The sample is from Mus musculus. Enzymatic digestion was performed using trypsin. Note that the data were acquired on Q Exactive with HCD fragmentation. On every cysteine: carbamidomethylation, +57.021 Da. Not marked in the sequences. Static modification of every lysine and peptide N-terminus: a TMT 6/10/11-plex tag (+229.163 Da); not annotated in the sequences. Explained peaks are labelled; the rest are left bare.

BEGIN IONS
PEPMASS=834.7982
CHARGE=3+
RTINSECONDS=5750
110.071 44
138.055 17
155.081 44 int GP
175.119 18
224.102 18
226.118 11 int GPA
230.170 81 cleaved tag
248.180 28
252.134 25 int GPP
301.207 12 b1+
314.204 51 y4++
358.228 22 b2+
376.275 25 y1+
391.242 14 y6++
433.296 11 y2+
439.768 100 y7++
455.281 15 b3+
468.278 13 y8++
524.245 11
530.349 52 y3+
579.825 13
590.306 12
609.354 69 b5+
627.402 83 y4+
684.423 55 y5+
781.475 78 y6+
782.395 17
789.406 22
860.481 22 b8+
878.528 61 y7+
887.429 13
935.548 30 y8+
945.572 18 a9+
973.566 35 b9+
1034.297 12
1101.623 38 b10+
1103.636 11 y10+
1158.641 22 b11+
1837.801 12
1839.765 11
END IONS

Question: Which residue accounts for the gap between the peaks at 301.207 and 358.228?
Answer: Gap: 57.021 | Match: glycine (G) | Residue mass: 57.021

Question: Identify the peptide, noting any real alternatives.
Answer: AGPPGPPGLQGPSGPAGPPGPPGK, 0.99